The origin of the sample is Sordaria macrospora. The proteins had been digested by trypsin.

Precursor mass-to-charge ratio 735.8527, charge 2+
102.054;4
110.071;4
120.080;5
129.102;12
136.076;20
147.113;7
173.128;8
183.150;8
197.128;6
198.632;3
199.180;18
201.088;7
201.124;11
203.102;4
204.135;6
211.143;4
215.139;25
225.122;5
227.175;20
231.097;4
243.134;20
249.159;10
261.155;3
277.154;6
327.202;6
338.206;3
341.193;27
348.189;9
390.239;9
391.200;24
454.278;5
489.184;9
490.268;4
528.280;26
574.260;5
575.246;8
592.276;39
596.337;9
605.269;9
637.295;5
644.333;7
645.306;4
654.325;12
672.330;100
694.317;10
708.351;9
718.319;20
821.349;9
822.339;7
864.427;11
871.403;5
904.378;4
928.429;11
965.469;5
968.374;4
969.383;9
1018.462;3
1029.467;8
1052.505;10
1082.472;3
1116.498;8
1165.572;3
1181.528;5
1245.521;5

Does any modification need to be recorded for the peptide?
Yes, it has oxidation on M5 and trioxidation on C8.

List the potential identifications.
ILYLM[+15.9949]SEC[+47.9847]LHGK (confidence 0.90)

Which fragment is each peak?
mz,ion
341.193,y3
136.076,immonium Y
227.175,b2
199.180,a2
129.102,y1-H2O
390.239,b3
605.269,y5
821.349,y7
147.113,y1
204.135,y2
454.278,y4
968.374,y8
904.378,y8-CH4SO
110.071,immonium H
102.054,immonium E

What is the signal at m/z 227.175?
m/z 227.175 represents b2, namely the first 2 residues (IL), charge 1+.

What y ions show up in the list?
y1, y2, y3, y4, y5, y7 and y8.